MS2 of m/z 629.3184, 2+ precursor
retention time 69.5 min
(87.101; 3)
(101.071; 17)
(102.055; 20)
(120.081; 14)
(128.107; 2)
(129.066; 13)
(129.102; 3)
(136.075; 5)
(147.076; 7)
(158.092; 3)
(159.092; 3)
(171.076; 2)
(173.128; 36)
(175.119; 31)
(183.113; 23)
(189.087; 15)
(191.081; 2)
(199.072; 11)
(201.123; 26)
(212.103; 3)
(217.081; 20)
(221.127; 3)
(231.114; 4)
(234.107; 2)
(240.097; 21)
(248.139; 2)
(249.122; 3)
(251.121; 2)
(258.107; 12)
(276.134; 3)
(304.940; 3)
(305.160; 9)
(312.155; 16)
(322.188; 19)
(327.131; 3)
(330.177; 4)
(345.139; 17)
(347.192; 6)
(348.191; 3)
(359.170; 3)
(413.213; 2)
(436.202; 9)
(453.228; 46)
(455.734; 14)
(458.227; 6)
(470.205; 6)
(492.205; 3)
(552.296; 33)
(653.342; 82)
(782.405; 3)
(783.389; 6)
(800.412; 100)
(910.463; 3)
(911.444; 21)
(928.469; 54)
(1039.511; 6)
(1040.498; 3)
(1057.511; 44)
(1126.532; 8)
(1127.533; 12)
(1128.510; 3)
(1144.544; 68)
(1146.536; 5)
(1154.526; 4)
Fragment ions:
ion	m/z
Imm-Q	101.07
Imm-E	102.06
Imm-F	120.08
y1-17	158.09
a2	173.13
y1	175.12
b2-18	183.11
int(SE-28)	189.09
int(SE-18)	199.07
b2	201.12
int(SE)	217.08
int(FT-28)	221.13
int(VM)	231.11
int(EQ-18)	240.10
int(QF-28)	248.14
int(FT)	249.12
int(EQ)	258.11
int(QF)	276.13
y2-17	305.16
b3-18	312.16
y2	322.19
int(SEQ-18)	327.13
int(SEQ)	345.14
int(FTV)	348.19
y3-17	436.20
y3	453.23
y7-18^2	455.73
b4	458.23
int(SEQF)	492.21
y4	552.30
y5	653.34
y6-18	782.41
y6-17	783.39
y6	800.41
y7-18	910.46
y7-17	911.44
y7	928.47
y8-18	1039.51
y8	1057.51
y9-18	1126.53
y9	1144.54
Peptide call: ISEQFTVMFR, probability 0.99
Formula: C57H88N14O16S
Calculated mass: 1256.6223 Da
Intensity explained: 89%
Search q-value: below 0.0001
Species: Dreissena polymorpha
Precursor neutral mass: 1256.622 Da
Order taken from the database: none

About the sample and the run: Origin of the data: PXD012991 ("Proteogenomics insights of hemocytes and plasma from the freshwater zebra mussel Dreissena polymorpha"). Source species: Dreissena polymorpha. Digest: trypsin. Measurements were performed with Q Exactive as the instrument.